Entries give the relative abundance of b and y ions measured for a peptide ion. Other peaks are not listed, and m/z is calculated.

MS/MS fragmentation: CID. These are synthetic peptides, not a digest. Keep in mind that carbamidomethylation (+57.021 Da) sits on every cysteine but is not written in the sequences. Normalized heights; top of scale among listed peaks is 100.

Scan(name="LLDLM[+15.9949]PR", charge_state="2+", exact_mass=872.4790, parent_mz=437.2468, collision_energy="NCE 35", Mz=np.array([175.119, 227.175, 266.649, 272.172, 324.163, 342.202, 380.705, 419.207, 455.286, 532.291, 602.322, 647.318, 699.375, 760.402]), ab=np.array([1, 24, 1, 10, 1, 8, 2, 7, 2, 10, 6, 100, 1, 5]), label=["y1", "b2", "y4^2", "y2", "y5^2", "b3", "y6^2", "y3", "b4", "y4", "b5", "y5", "b6", "y6"])

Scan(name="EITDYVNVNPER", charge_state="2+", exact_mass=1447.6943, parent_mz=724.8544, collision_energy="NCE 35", Mz=np.array([243.134, 304.162, 344.182, 401.214, 414.222, 459.209, 495.754, 515.257, 553.267, 614.326, 622.272, 660.333, 728.369, 827.437, 835.383, 934.452, 990.500, 1048.495, 1105.527, 1145.547, 1206.575, 1274.590]), ab=np.array([2, 1, 1, 45, 1, 3, 1, 100, 1, 16, 12, 4, 2, 38, 9, 46, 12, 21, 9, 1, 19, 3]), label=["b2", "y2", "b3", "y3", "y7^2", "b4", "y8^2", "y4", "y9^2", "y5", "b5", "y11^2", "y6", "y7", "b7", "b8", "y8", "b9", "y9", "b10", "y10", "b11"])

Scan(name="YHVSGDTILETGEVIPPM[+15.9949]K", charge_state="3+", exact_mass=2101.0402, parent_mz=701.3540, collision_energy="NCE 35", Mz=np.array([200.603, 244.119, 272.629, 294.148, 301.130, 301.173, 330.143, 350.707, 391.201, 400.198, 415.228, 437.209, 487.230, 488.254, 493.751, 494.263, 544.251, 558.272, 558.784, 601.338, 608.796, 615.326, 637.307, 659.278, 700.406, 722.392, 751.362, 760.326, 807.904, 808.416, 829.449, 851.932, 856.430, 873.410, 886.470, 901.466, 904.957, 978.475, 986.494, 987.518, 1115.537, 1116.561, 1216.584, 1229.645, 1402.649, 1501.717]), ab=np.array([1, 1, 1, 1, 1, 1, 1, 1, 1, 1, 1, 1, 1, 84, 2, 2, 2, 1, 1, 9, 4, 2, 4, 2, 1, 1, 32, 1, 100, 100, 2, 1, 1, 6, 4, 1, 1, 4, 3, 3, 2, 2, 1, 1, 1, 1]), label=["b3^2", "b4^2", "b5^2", "y2", "b2", "y5^2", "b6^2", "y6^2", "y3", "b3", "y7^2", "b8^2", "b4", "y4", "b9^2", "y9^2", "b5", "b10^2", "y10^2", "y5", "b11^2", "y11^2", "b12^2", "b6", "y6", "y13^2", "b14^2", "b7", "b15^2", "y15^2", "y7", "y16^2", "b16^2", "b8", "y8", "y17^2", "b17^2", "b18^2", "b9", "y9", "b10", "y10", "b11", "y11", "b13", "b14"])

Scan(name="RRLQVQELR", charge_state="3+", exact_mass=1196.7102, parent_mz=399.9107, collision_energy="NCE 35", Mz=np.array([157.108, 175.119, 209.126, 213.650, 273.156, 277.680, 288.203, 313.210, 322.690, 327.214, 386.719, 391.243, 417.246, 426.294, 443.261, 455.764, 512.307, 521.312, 545.304, 554.352, 644.373, 653.421, 772.431, 781.479, 885.515, 910.522, 1041.616]), ab=np.array([2, 9, 1, 1, 1, 2, 65, 4, 1, 2, 1, 11, 6, 4, 1, 100, 11, 8, 10, 1, 4, 1, 1, 1, 1, 1, 1]), label=["b2^2", "y1", "y3^2", "b3^2", "y4^2", "b4^2", "y2", "b2", "y5^2", "b5^2", "y6^2", "b6^2", "y3", "b3", "y7^2", "b7^2", "b8^2", "y8^2", "y4", "b4", "y5", "b5", "y6", "b6", "y7", "b7", "y8"])

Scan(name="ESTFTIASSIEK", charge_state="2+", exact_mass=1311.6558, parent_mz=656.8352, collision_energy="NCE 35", Mz=np.array([217.082, 276.155, 317.674, 318.130, 374.216, 389.239, 424.740, 465.198, 476.271, 498.274, 548.798, 563.304, 566.246, 592.314, 634.341, 679.330, 747.425, 750.367, 837.399, 848.472, 924.431, 995.541, 1037.515, 1096.589, 1166.558, 1183.620]), ab=np.array([1, 3, 1, 2, 1, 4, 1, 3, 22, 2, 24, 41, 3, 1, 100, 5, 39, 5, 3, 44, 1, 11, 1, 7, 3, 1]), label=["b2", "y2", "y6^2", "b3", "y7^2", "y3", "y8^2", "b4", "y4", "y9^2", "y10^2", "y5", "b5", "y11^2", "y6", "b6", "y7", "b7", "b8", "y8", "b9", "y9", "b10", "y10", "b11", "y11"])

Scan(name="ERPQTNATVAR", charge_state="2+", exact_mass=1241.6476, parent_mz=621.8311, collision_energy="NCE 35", Mz=np.array([175.119, 246.156, 259.158, 286.151, 345.224, 363.680, 383.204, 399.199, 446.272, 449.723, 479.259, 499.257, 511.262, 517.309, 557.310, 631.352, 726.353, 732.400, 797.390, 860.458, 898.438, 957.511, 997.506, 1068.543]), ab=np.array([1, 1, 1, 14, 1, 1, 1, 1, 2, 2, 16, 1, 1, 4, 100, 5, 2, 10, 2, 1, 4, 64, 7, 14]), label=["y1", "y2", "y5^2", "b2", "y3", "b6^2", "b3", "b7^2", "y4", "b8^2", "y9^2", "b9^2", "b4", "y5", "y10^2", "y6", "b6", "y7", "b7", "y8", "b8", "y9", "b9", "b10"])

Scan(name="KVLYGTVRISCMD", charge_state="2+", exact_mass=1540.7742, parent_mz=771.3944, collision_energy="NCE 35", Mz=np.array([228.171, 265.085, 341.255, 381.231, 391.170, 425.116, 459.282, 491.228, 504.318, 512.148, 519.739, 559.340, 561.340, 601.271, 625.232, 639.355, 662.387, 704.876, 707.347, 761.456, 781.333, 880.402, 917.557, 981.449, 1030.641, 1038.471, 1117.673, 1201.534, 1277.703, 1314.618, 1408.744, 1413.687]), ab=np.array([3, 2, 8, 1, 2, 9, 4, 1, 14, 5, 1, 2, 6, 4, 12, 24, 6, 40, 5, 10, 25, 17, 20, 22, 22, 100, 16, 80, 2, 85, 1, 31]), label=["b2", "y2", "b3", "b7^2", "y6^2", "y3", "b8^2", "y8^2", "b4", "y4", "y9^2", "b10^2", "b5", "y10^2", "y5", "b11^2", "b6", "b12^2", "y12^2", "b7", "y6", "y7", "b8", "y8", "b9", "y9", "b10", "y10", "b11", "y11", "b12", "y12"])